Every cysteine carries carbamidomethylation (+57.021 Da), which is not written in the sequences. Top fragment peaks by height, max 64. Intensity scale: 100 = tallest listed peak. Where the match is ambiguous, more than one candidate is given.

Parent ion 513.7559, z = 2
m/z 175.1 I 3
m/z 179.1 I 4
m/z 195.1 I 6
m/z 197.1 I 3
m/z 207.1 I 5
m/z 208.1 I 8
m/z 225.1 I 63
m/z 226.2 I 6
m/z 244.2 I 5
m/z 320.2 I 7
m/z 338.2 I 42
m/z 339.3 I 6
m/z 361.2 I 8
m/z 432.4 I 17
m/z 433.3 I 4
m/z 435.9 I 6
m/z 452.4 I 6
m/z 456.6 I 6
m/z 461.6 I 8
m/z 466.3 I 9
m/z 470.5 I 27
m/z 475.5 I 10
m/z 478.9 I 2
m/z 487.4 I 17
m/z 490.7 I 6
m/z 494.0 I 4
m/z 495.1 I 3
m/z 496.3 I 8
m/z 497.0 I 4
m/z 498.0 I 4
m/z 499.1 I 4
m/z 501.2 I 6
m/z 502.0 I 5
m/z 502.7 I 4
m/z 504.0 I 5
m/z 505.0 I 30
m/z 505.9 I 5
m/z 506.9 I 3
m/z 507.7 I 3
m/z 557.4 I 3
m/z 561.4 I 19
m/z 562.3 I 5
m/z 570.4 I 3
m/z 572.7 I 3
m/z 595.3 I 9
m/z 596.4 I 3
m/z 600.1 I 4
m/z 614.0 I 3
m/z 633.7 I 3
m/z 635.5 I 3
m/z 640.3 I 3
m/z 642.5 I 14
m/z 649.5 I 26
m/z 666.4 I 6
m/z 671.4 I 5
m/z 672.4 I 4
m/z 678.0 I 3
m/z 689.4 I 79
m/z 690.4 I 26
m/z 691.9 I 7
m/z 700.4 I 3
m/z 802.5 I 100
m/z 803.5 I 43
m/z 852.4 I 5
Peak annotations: y1 = 175.1; a2 = 197.1; b2-H2O = 207.1; b2 = 225.1; b3-H2O = 320.2; b3 = 338.2; y2 = 361.2; y3 = 432.4; y3 13C = 433.3; b4 = 466.3; y7^2+ = 470.5; precursor-H2O^2+ = 505.0; y4 = 561.4; y4 13C = 562.3; b5 = 595.3; b5 13C = 596.4; b6 = 666.4; y5-H2O = 671.4; y5 = 689.4; y5 13C = 690.4; y6 = 802.5; y6 13C = 803.5; b7 = 852.4
Best hit: SHIQEAWR (very strong, 99%)
Elemental formula: C45H67N15O13
Calculated mass: 1025.5043 Da
Mass error: -6.8 ppm
Intensity explained: 69%
Backbone bonds with an ion: 7 of 7
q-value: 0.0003
Residues the ladder does not order: none

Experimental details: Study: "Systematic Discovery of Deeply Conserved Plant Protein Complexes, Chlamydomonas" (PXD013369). The sample was obtained from Chlamydomonas reinhardtii. Recorded for this sample: run type: fraction series; strain: UTEX 2337 (cell wall-less); material: whole cells; extract: nuclear extract (CelLytic PN kit); method: size exclusion fractionation (BioSep-SEC-s4000), Orbitrap Fusion; fraction: 34. Proteins were digested with trypsin. MS2 resolution: low (0.5 m/z tolerance).